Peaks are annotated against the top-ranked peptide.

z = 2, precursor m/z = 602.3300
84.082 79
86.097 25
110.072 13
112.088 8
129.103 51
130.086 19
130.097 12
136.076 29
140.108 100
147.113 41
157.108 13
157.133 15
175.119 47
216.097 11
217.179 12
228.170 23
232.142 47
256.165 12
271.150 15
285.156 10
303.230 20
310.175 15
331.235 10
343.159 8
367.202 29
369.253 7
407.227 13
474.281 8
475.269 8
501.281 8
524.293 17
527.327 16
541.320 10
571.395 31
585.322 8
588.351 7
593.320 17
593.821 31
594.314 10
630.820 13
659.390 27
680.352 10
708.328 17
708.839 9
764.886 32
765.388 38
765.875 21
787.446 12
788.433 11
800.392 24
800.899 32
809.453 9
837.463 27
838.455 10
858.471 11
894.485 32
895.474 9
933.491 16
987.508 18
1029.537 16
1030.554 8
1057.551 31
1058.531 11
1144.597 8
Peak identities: 84.082 [imm. K-NH3], 129.103 [y1-H2O], 147.113 [y1], 894.485 [b8], 593.821 [prec-NH3++], 1057.551 [b9], 136.076 [imm. Y], 367.202 [y3], 837.463 [b7], 130.086 [y1-NH3], 593.320 [prec-H2O++], 524.293 [b5], 1029.537 [y9-H2O], 933.491 [y8], 310.175 [y2], 271.150 [b2], 680.352 [y5], 112.088 [imm. R-NH3]
Best match: RNPGVK[Propionyl]EGYK (fairly confident)
Mods: propionylation on K6
Molecular formula: C53H86N16O16
Bonds covered: 5 of 9
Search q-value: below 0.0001
Protein match: Bifunctional phosphoribosylaminoimidazole carboxylase/phosphoribosylaminoimidazole succinocarboxamide synthetase (PAICS, P22234)
Location: 111-120
Measured neutral mass: 1202.645 Da
Order not shown by the fragments: R1-N2, P3-V5, K6-E7

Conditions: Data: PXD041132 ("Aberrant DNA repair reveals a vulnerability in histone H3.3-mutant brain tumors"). The sample material stems from Homo sapiens. Sample conditions: strain: U2OS; material: cells (histone gel bands from total extract). Digestion protease: trypsin. MS instrument: Q Exactive HF | fragmentation: HCD.